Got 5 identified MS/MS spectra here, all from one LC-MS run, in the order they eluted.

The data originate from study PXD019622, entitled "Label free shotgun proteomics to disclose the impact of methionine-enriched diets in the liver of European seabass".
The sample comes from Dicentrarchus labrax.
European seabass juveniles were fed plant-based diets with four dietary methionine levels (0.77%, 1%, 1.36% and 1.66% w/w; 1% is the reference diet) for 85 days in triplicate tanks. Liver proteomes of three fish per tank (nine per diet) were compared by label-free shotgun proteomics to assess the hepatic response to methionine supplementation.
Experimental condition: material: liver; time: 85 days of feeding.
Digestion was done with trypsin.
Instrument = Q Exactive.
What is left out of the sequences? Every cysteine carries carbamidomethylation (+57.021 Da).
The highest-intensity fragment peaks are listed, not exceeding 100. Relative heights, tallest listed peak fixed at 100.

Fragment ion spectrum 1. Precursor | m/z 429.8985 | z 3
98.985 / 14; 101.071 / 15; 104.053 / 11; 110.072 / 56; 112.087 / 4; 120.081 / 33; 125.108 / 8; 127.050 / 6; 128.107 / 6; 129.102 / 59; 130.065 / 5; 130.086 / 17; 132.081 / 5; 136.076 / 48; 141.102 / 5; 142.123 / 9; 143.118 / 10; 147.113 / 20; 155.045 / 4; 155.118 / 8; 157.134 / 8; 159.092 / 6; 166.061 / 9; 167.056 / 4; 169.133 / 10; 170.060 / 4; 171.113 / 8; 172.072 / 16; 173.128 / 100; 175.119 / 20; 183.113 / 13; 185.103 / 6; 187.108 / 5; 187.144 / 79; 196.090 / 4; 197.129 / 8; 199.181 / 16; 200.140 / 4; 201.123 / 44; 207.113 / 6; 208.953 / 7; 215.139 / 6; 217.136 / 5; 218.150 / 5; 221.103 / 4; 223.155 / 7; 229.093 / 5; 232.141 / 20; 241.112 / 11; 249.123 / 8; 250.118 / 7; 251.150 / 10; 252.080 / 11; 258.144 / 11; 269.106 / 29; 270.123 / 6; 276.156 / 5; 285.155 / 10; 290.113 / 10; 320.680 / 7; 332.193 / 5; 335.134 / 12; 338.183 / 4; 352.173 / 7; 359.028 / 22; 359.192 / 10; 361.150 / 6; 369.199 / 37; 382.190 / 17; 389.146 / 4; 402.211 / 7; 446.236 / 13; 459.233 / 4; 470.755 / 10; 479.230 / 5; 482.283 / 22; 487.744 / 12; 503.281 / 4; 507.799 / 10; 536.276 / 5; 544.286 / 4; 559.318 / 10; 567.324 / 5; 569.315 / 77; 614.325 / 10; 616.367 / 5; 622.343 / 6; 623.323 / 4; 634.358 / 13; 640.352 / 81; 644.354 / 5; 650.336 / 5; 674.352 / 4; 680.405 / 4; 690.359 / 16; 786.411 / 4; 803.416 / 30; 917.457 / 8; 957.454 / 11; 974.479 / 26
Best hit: TIMHLMINNAK as its M+2 isotope, 99%
Formula: C55H96N16O15S2; Calculated mass: 1284.6682 Da; Share of listed intensity explained: 27%; Protein match: Dynamin-2 (dnm2a, A0A8C4EHB9); Position in protein: 738-748; Species: Dicentrarchus labrax
Identified fragments: M immonium (104.053); H immonium (110.072); y1-H2O+ (129.102); y1-NH3+ (130.086); y1+ (147.113); a2+ (187.144); b2-H2O+ (197.129); y2-H2O+ (200.140); y2-NH3+ (201.123); b2+ (215.139); y2+ (218.150); y3+ (332.193); int. IMH (382.190); y4+ (446.236); y8++ (470.755); y9++ (536.276); y5+ (559.318); y6+ (690.359); y7-NH3+ (786.411)

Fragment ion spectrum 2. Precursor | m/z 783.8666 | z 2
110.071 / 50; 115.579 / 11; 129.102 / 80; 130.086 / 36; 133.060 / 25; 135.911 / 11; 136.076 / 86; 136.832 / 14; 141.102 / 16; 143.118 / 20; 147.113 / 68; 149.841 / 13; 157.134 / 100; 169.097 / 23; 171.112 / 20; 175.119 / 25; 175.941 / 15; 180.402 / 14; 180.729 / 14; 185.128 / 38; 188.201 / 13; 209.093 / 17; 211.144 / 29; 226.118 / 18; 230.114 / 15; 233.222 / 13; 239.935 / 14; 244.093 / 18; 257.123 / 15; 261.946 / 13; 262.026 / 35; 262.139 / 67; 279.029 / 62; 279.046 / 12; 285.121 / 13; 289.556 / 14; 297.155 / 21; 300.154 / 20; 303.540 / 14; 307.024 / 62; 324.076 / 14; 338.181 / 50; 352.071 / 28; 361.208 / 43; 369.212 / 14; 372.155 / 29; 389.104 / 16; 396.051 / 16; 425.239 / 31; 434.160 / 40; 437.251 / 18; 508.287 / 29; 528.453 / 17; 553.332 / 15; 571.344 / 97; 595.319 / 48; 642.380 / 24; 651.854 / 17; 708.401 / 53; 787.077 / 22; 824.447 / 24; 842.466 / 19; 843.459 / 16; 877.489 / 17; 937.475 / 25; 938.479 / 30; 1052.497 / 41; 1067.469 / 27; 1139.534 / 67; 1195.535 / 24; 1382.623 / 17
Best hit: ALDQSDNDISAVYR, 90%
Formula: C65H103N19O26; Calculated mass: 1565.7322 Da; Precursor error: -8.6 ppm; Share of listed intensity explained: 29%; Protein match: Cytokine-like nuclear factor N-PAC (glyr1, A0A8P4FWY2); Position in protein: 490-503; Species: Dicentrarchus labrax
Identified fragments: Y immonium (136.076); a2+ (157.134); y1+ (175.119); b2+ (185.128); b3+ (300.154); y2+ (338.181); y3+ (437.251); y4+ (508.287); y5+ (595.319); y6+ (708.401); y8+ (937.475); y9+ (1052.497); y10+ (1139.534); y12+ (1382.623)

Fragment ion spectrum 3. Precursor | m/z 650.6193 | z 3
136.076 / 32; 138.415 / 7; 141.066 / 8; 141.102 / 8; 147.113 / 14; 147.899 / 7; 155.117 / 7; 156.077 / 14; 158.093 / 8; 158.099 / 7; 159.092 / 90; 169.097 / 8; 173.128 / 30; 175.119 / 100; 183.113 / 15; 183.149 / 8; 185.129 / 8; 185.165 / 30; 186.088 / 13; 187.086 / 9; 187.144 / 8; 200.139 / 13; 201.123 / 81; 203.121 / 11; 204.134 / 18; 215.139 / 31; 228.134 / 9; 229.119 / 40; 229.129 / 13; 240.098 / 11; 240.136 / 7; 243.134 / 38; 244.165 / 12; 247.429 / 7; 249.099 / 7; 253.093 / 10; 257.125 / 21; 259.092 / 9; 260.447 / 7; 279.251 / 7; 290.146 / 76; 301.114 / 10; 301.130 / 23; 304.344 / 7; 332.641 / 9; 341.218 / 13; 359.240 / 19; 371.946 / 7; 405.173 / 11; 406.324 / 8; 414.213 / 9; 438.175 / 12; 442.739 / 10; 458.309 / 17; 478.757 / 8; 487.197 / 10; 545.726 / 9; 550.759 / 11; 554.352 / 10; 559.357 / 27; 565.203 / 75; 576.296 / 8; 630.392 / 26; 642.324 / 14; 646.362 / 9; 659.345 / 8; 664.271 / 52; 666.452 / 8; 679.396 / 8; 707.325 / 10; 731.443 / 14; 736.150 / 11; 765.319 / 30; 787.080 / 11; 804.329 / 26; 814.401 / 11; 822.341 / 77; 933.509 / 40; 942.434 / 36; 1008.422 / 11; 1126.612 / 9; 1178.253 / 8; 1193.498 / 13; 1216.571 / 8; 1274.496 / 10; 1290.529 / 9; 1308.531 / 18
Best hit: VELYHN[Deamidated]GQWGTVCDDR, 90%
Formula: C83H120N24O29S; Calculated mass: 1948.8374 Da; Precursor error: -0.7 ppm; Share of listed intensity explained: 58%; Protein match: Soluble scavenger receptor cysteine-rich domain-containing protein SSC5D (LOC127367859, A0A8C4EB76); Position in protein: 250-265; Species: Dicentrarchus labrax
Identified fragments: Y immonium (136.076); y1-NH3+ (158.093); W immonium (159.092); y1+ (175.119); int. GQ (186.088); a2+ (201.123); int. EL-CO (215.139); b2+ (229.119); int. EL (243.134); int. HN[Deamidated] (253.093); y2+ (290.146); int. N[Deamidated]GQ (301.114); int. YH (301.130); y5++ (332.641); y3+ (405.173); int. LYH (414.213); int. HN[Deamidated]GQ (438.175); int. N[Deamidated]GQW (487.197); y4+ (565.203); b5+ (642.324); y5+ (664.271); y6+ (765.319); y7-H2O+ (804.329); y7+ (822.341); b8+ (942.434); y8+ (1008.422); y10+ (1193.498); y11-H2O+ (1290.529); y11+ (1308.531)

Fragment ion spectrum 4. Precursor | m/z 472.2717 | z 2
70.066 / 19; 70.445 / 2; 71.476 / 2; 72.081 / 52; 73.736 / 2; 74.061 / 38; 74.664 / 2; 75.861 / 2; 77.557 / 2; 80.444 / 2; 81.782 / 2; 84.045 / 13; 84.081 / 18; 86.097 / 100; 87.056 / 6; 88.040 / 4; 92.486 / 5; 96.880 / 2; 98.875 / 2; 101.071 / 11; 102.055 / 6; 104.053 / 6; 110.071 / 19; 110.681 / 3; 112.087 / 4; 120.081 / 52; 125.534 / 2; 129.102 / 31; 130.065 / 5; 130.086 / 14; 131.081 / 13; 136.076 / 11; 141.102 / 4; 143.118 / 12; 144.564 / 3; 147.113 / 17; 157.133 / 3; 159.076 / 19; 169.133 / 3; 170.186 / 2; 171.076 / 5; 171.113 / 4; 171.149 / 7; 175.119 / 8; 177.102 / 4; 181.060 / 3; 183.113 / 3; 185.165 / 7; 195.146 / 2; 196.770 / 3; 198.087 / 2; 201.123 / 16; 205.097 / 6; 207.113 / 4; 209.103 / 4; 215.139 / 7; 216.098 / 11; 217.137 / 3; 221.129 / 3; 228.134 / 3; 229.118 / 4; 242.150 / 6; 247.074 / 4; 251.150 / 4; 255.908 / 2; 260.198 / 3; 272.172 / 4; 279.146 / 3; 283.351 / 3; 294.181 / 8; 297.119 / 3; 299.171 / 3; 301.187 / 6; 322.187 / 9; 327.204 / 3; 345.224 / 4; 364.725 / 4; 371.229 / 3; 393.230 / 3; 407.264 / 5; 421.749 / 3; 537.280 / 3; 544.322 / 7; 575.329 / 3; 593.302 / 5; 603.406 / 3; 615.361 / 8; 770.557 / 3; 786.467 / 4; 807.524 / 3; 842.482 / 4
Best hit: TGGIAHLFK, 99%
Formula: C44H70N12O11; Calculated mass: 942.5287 Da; Precursor error: +0.2 ppm; Share of listed intensity explained: 56%; Protein match: Dihydrolipoyl dehydrogenase (dldh, A0A8P4GCD7); Position in protein: 134-142; Species: Dicentrarchus labrax
Identified fragments: a1+ (74.061); K-NH3 immonium (84.081); L/I immonium (86.097); H immonium (110.071); F immonium (120.081); y1-H2O+ (129.102); y1-NH3+ (130.086); a2+ (131.081); int. GI-CO (143.118); y1+ (147.113); b2+ (159.076); int. GI (171.113); b3-H2O+ (198.087); int. AH (209.103); b3+ (216.098); int. GGI (228.134); int. GIA (242.150); int. HL (251.150); y2+ (294.181); int. GGIA (299.171); int. IAH (322.187); y6++ (364.725); y3+ (407.264); y8++ (421.749); b6+ (537.280); y4+ (544.322); y5+ (615.361); y8+ (842.482)

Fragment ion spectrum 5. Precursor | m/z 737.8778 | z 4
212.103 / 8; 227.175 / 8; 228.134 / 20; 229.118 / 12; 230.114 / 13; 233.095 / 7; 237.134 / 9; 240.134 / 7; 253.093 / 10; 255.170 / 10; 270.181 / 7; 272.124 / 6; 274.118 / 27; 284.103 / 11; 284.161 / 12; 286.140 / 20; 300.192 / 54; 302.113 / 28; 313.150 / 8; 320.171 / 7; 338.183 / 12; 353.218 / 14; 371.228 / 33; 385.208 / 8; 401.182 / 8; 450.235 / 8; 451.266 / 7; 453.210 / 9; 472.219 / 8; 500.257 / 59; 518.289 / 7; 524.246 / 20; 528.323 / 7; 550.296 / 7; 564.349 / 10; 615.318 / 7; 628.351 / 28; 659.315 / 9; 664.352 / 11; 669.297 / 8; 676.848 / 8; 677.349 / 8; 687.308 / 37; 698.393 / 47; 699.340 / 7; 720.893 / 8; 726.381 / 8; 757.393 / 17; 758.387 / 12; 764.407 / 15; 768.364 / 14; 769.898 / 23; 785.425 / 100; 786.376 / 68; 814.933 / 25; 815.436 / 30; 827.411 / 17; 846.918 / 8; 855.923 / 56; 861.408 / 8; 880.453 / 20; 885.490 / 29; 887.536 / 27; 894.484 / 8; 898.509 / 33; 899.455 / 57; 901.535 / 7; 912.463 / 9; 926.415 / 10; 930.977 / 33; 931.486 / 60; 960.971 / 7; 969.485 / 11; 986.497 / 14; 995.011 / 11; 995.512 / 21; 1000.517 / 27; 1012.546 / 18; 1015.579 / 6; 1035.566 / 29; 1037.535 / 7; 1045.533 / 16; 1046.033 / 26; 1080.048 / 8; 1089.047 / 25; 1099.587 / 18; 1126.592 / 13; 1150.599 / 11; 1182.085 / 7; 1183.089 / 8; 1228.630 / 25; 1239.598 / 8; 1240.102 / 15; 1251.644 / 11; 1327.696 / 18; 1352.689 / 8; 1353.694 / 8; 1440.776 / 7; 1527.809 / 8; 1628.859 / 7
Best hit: SIVAVDWSTQTMTSLVEVDKEKPNNR as its M+1 isotope, 99%
Formula: C126H207N35O44S; Calculated mass: 2946.4757 Da; Share of listed intensity explained: 43%; Protein match: Regucalcin (rgn, A0A8P4GAU6); Position in protein: 77-102; Species: Dicentrarchus labrax
Identified fragments: int. VAV (270.181); int. AVD (286.140); b3+ (300.192); b4-H2O+ (353.218); b4+ (371.228); int. VAVD (385.208); int. VDW (401.182); int. AVDW (472.219); y4+ (500.257); y9++ (550.296); y5+ (628.351); y11++ (664.352); y12++ (720.893); y6+ (757.393); y13++ (764.407); y14++ (814.933); y14++ M+1 (815.436); y15++ (880.453); y7+ (885.490); y16++ (930.977); y16++ M+1 (931.486); y17-NH3++ (986.497); y17++ (995.011); y17++ M+1 (995.512); y8+ (1000.517); y18++ (1045.533); y18++ M+1 (1046.033); y19-H2O++ (1080.048); y19++ (1089.047); y9+ (1099.587); y20++ (1182.085); y10+ (1228.630); y21++ (1239.598); y21++ M+1 (1240.102); y11+ (1327.696); y12+ (1440.776); y13+ (1527.809); y14+ (1628.859)